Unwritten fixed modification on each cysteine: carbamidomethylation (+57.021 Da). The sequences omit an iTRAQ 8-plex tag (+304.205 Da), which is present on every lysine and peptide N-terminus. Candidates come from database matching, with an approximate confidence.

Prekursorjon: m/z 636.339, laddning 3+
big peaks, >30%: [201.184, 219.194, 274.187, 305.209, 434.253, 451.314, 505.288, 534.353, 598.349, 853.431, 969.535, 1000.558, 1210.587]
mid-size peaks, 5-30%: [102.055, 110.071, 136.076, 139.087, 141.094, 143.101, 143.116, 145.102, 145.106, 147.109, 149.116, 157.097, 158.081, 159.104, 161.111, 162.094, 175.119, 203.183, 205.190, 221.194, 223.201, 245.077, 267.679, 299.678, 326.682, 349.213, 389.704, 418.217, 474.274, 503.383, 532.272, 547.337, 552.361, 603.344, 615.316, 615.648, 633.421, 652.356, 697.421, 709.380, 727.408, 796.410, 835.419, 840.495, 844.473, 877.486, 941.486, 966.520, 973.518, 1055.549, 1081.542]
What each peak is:
ion	m/z
y1 +K	451.314
y2 +M[Oxidation]	598.349
y2 2+	299.678
y3 +V	697.421
y3 2+	349.213
y5 +DE	941.486
b1 +E	434.253
b2 +A	505.288
b3 +F	652.356
b4 +G	709.380
b5 +S	796.410
b6 +G	853.431
b7 +I	966.520
b8 +D	1081.542
b9 +E	1210.587
y2-CH4SO	534.353
y2-CH4SO 2+	267.679
y3-CH4SO	633.421
y5-CH4SO	877.486
b6-H2O	835.419
immonium E	102.055
intact tag	305.209
Proposed peptide: EAFGSGIDEVM[Oxidation]K
Confidence: 99%
Other contenders: -
PTMs: oxidation on M11
Formula: C69[13C]14H135N19[15N]2O27S
Monoisotopic mass: 1905.9967 Da
Bonds covered: 11 of 11
Protein: Uncharacterized protein (PHATRDRAFT_46281, B7G0P6)
Species: Phaeodactylum tricornutum
Stretches of unproven order: none

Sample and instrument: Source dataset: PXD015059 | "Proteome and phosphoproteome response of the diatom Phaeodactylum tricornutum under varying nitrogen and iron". Organism(s): Phaeodactylum tricornutum. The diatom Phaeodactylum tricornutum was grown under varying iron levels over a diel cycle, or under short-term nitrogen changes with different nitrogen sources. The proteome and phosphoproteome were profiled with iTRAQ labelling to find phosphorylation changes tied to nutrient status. The sample: material: cells. The proteins had been digested by trypsin. Spectrometer: LTQ Orbitrap Velos.